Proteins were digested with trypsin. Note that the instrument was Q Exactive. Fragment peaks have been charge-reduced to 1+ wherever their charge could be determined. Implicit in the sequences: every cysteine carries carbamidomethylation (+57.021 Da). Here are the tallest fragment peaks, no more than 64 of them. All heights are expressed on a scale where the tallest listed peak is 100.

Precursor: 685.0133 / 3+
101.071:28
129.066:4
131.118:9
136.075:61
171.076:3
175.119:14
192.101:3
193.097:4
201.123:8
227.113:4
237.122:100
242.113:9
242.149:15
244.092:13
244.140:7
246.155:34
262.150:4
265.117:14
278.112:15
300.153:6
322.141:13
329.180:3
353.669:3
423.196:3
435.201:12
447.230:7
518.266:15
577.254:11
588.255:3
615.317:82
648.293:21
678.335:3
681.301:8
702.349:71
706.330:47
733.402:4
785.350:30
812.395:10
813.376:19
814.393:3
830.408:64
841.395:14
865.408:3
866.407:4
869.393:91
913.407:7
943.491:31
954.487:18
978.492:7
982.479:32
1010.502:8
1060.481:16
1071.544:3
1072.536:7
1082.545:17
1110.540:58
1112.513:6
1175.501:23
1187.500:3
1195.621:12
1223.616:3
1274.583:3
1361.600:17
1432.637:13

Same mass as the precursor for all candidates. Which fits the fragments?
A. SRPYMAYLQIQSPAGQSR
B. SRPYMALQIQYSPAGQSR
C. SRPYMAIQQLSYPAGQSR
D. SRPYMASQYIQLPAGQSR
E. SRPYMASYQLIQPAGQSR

Answer: A

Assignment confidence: firm
Identified fragments:
ion	m/z
Imm-Q	101.071
int. AG	129.066
Imm-Y	136.075
y1	175.119
b2-NH3	227.113
int. LQ	242.149
b2	244.140
y2	262.150
int. IQS	329.180
b6²⁺	353.669
b7²⁺	435.201
y4	447.230
y5	518.266
y6	615.317
a6	678.335
y7	702.349
b6	706.330
y8-H2O	812.395
y8-NH3	813.376
y8	830.408
a7	841.395
b7	869.393
y9	943.491
a8	954.487
b8	982.479
y10	1071.544
a9	1082.545
b9	1110.540
a10	1195.621
b10	1223.616